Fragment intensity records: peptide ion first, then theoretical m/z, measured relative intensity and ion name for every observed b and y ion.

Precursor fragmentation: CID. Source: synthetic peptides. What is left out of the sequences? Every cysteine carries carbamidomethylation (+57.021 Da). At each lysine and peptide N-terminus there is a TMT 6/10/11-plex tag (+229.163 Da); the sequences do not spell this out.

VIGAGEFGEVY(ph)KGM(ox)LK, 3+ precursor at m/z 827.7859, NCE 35
329.239	49	b1
376.276	46	y1
442.323	38	b2
489.360	22	y2
499.344	27	b3
525.841	14	y5^2
570.381	29	b4
627.403	11	b5
636.395	9	y3
647.356	23	y6^2
693.417	29	y4
696.890	51	y7^2
756.445	64	b6
761.411	5	y8^2
789.922	100	y9^2
863.456	48	y10^2
894.971	90	b12^2
903.514	28	b7
923.481	33	b13^2
927.977	3	y11^2
956.488	39	y12^2
960.535	22	b8
992.007	14	y13^2
996.999	41	b14^2
1020.518	57	y14^2
1050.675	7	y5
1053.541	66	b15^2
1077.060	93	y15^2
1089.578	45	b9
1188.646	16	b10
1293.704	6	y6
1431.676	7	b11

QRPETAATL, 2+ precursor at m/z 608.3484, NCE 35
233.150	9	y2
358.229	5	b1
370.716	18	b4^2
375.224	2	y4
421.240	9	b5^2
456.759	27	b6^2
492.277	68	b7^2
514.330	11	b2
542.801	100	b8^2
702.367	6	y7
740.425	5	b4
841.473	3	b5
858.468	6	y8
912.510	8	b6
983.547	23	b7
1084.595	3	b8

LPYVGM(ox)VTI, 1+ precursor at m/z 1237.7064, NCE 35
440.307	2	b2
536.275	2	y5
603.370	24	b3
635.343	9	y6
702.439	47	b4
759.460	17	b5
895.459	100	y8
906.496	29	b6
1005.564	61	b7
1106.612	44	b8

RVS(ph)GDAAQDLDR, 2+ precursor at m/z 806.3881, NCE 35
290.146	3	y2
359.180	2	y6^2
386.271	13	b1
394.698	2	y7^2
403.230	24	y3
480.723	1	y9^2
483.734	2	b7^2
485.340	7	b2
518.257	3	y4
547.763	21	b8^2
564.222	19	y10^2
605.277	2	b9^2
646.315	8	y5
652.338	2	b3
661.819	5	b10^2
709.360	18	b4
717.353	8	y6
719.332	10	b11^2
788.390	100	y7
824.386	32	b5
895.424	4	b6
903.417	1	y8
960.438	17	y9
966.461	4	b7
1127.437	8	y10
1209.546	17	b9
1226.505	3	y11
1322.630	3	b10
1437.657	24	b11